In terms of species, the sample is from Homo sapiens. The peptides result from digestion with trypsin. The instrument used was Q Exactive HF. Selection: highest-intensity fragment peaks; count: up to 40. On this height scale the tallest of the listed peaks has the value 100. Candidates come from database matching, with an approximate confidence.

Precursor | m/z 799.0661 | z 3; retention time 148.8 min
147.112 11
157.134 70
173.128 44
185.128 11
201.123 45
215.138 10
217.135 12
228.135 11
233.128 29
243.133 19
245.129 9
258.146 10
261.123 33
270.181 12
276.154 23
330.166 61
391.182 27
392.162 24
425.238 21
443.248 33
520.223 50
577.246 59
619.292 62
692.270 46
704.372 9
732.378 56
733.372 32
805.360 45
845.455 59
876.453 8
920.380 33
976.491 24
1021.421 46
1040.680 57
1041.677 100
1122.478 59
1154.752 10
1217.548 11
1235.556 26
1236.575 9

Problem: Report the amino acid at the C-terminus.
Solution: Lysine [K].

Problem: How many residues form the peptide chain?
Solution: 21 residues in total.

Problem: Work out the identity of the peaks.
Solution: {"y1": 147.11, "a2": 157.13, "b2": 185.13, "internal LT": 215.14, "internal LM-CO": 217.14, "internal QV": 228.14, "internal PY-CO": 233.13, "internal LM": 245.13, "y2-H2O": 258.15, "internal PY": 261.12, "y2": 276.15, "internal TDL": 330.17, "y3": 391.18, "internal PYM": 392.16, "y4": 520.22, "y5": 577.25, "internal PYMQV": 619.29, "y6": 692.27, "y7": 805.36, "y8": 920.38, "y9": 1021.42, "y10": 1122.48, "y11-H2O": 1217.55, "y11": 1235.56}

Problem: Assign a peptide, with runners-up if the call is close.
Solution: AIPYMQVILMLTTDLDGEDEK
P(correct): 0.99

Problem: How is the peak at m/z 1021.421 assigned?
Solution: The identity of the m/z 1021.421 peak is y9: the last 9 residues (TDLDGEDEK), charge 1+.